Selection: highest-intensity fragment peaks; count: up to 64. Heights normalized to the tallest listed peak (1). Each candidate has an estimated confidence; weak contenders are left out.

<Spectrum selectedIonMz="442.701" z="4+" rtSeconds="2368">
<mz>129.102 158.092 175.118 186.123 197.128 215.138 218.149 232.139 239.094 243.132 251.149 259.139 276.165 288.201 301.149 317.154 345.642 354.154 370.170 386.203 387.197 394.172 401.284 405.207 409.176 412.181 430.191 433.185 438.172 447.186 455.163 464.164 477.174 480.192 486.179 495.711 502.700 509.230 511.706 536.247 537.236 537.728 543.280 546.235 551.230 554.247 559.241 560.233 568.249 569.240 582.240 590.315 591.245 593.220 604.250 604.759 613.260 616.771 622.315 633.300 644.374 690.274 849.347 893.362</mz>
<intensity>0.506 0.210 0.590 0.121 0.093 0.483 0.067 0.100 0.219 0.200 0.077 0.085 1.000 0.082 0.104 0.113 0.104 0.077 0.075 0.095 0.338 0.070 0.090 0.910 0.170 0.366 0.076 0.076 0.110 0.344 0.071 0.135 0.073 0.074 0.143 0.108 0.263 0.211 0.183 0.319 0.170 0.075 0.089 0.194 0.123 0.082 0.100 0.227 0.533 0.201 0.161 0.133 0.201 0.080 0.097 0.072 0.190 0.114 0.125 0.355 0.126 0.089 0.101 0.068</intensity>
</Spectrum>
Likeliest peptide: IEGKDPLTGGEPMETR with a calcium ion in place of two protons (+37.947 Da) (unlocalised)
Certainty: 0.40
Precursor neutral mass: 1766.775 Da
Annotated peaks: 158.092 is y1-17; 175.118 is y1; 186.123 is GK internal; 215.138 is a2; 243.132 is b2; 259.139 is y2-17; 276.165 is y2; 301.149 is GKD internal; 317.154 is y5^2+; 387.197 is y3-18; 405.207 is y3; 430.191 is EGKD internal; 536.247 is y4; 543.280 is b5; 559.241 is b11-18^2+; 568.249 is b11^2+; 593.220 is PLTGGE[Cation:Ca] internal; 604.250 is y11-18^2+; 613.260 is y11^2+; 616.771 is b12^2+; 622.315 is b6-18; 633.300 is y5

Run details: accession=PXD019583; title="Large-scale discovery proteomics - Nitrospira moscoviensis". Species: Nitrospira moscoviensis. The sample: run type: fraction series; strain: M-1; genome: NZ_CP011801.1; material: cells; medium: NOB mineral salts medium with nitrite; setting: membrane bioreactor, steady state; extract: soluble protein fraction, high pH reversed-phase fractionated; fraction: high pH fraction 2. The peptides come from proteins digested with trypsin. The mass spectrometer was Q Exactive.